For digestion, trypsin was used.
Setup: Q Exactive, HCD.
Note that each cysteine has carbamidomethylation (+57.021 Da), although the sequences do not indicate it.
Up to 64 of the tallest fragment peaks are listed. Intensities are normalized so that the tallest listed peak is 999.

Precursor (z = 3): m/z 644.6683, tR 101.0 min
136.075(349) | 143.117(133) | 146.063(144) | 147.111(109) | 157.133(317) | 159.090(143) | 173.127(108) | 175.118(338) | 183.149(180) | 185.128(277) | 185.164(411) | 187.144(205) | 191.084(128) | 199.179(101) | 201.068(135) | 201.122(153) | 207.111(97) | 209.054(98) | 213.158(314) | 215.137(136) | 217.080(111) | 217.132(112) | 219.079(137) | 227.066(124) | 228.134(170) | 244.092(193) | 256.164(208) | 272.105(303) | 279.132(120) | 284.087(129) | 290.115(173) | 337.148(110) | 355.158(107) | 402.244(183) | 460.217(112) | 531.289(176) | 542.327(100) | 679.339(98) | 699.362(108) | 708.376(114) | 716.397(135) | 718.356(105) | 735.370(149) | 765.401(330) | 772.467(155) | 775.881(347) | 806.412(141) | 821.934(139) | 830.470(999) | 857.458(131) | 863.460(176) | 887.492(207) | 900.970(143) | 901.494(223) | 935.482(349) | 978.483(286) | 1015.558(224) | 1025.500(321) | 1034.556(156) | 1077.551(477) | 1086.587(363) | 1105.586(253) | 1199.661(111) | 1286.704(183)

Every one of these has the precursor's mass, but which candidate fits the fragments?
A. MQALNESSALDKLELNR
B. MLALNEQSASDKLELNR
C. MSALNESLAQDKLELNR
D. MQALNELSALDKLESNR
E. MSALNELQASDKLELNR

C; MSALNESLAQDKLELNR. Matched b and y ions per candidate: 6 for A, 6 for B, 16 for C, 2 for D and 13 for E.

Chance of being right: 99%
Annotated peaks: 1086.587 is y9, 175.118 is y1, 765.401 is y13++, 272.105 is b3-H2O, 1015.558 is y8, 887.492 is y7, 1286.704 is y11, 402.244 is y3, 531.289 is y4, 290.115 is b3, 772.467 is y6, 900.970 is y16++, 821.934 is y14++, 219.079 is b2, 201.068 is b2-H2O, 857.458 is y15++, 191.084 is a2, 708.376 is y12++, 1199.661 is y10, 699.362 is y12-H2O++